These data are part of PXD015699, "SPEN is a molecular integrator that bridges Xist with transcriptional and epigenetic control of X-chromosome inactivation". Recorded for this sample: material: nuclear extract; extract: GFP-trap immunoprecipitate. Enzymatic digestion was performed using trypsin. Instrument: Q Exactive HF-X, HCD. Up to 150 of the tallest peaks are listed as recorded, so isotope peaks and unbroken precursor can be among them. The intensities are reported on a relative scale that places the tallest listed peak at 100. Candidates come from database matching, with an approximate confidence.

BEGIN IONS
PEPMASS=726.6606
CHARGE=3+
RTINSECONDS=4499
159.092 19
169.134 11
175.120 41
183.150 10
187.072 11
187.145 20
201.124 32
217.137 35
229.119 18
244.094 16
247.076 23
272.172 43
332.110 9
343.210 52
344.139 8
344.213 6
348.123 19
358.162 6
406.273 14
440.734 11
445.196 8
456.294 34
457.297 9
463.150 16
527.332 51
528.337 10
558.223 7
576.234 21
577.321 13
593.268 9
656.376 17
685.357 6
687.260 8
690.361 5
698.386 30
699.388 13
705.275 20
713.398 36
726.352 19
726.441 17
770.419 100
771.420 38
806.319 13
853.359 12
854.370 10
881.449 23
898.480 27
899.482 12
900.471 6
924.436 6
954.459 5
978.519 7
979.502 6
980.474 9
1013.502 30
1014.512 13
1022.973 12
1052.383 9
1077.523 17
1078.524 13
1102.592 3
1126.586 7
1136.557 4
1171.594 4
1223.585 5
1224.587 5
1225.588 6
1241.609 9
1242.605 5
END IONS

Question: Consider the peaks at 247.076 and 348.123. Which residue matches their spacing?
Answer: Gap of 101.047 observed, consistent with residue mass 101.048 for threonine (T).

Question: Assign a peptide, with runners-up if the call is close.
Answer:
1. MDTDLETMDLDQGGEALAPR (prob. 0.99)

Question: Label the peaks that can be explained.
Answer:
m/z 175.120: y1
m/z 187.072: GE internal
m/z 201.124: DL-CO internal
m/z 229.119: DL internal
m/z 244.094: DQ internal
m/z 247.076: b2
m/z 272.172: y2
m/z 332.110: DTD internal
m/z 343.210: y3
m/z 344.213: y3 isotope
m/z 348.123: b3
m/z 358.162: DLE internal
m/z 440.734: y9-H2O++
m/z 445.196: DTDL internal
m/z 456.294: y4
m/z 457.297: y4 isotope
m/z 463.150: b4
m/z 527.332: y5
m/z 528.337: y5 isotope
m/z 558.223: b5-H2O
m/z 576.234: b5
m/z 656.376: y6
m/z 687.260: b6-H2O
m/z 705.275: b6
m/z 713.398: y7
m/z 770.419: y8
m/z 771.420: y8 isotope
m/z 806.319: b7
m/z 881.449: y9-NH3
m/z 898.480: y9
m/z 899.482: y9 isotope
m/z 1013.502: y10
m/z 1014.512: y10 isotope
m/z 1052.383: b9
m/z 1126.586: y11
m/z 1224.587: y12-NH3
m/z 1225.588: y12-NH3 isotope
m/z 1241.609: y12
m/z 1242.605: y12 isotope